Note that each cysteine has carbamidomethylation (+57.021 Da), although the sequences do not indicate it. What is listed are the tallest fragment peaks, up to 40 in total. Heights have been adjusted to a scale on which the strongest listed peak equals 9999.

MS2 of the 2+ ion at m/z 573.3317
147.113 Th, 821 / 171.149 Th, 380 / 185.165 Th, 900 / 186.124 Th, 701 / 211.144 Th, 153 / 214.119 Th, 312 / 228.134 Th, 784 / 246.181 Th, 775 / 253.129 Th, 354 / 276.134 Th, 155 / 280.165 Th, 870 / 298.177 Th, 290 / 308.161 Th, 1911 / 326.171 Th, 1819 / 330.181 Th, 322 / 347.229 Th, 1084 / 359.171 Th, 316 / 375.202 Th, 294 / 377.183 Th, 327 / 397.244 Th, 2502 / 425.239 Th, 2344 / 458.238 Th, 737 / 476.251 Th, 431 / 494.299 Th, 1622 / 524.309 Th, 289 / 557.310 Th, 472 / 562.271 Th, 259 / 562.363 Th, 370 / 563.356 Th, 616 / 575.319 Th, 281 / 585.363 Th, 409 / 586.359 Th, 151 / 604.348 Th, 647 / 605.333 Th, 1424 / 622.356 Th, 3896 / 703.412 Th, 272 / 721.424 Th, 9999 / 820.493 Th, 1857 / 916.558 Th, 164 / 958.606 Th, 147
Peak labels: 147.11 is y1 +K | 246.18 is y2 +V | 347.23 is y3 +T | 494.30 is y4 +F | 622.36 is y5 +Q | 721.42 is y6 +V | 820.49 is y7 +V | 326.17 is b3 +(-17.03)-QTL | 425.24 is b4 +V | 524.31 is b5 +V | 604.35 is y5-18 | 605.33 is y5-17 | 703.41 is y6-18 | 916.56 is y8-17 | 308.16 is b3-18 | 298.18 is a3 | 397.24 is a4 | 228.13 is internal VQ | 276.13 is internal QF | 359.17 is internal QFT-18 | 375.20 is internal VQF | 377.18 is internal QFT | 476.25 is internal VQFT
Likeliest peptide: (-17.03)-QTLVVQFTVK
Match probability: 99%
Other possibilities: none close
Chemical formula: C54H88N12O15 | Monoisotopic mass: 1144.6492 Da | Share of listed intensity explained: 82% | Backbone bonds with an ion: 7 of 9 | Organism: Homo sapiens | Order not shown by the fragments: Q1-L3

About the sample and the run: Sample organism: Homo sapiens. Sample details: strain: NB4; material: cells; medium: RPMI-1640; method: label-free nanoLC-MS/MS, Q Exactive, Top10 HCD. The technique used to fragment the peptides was HCD.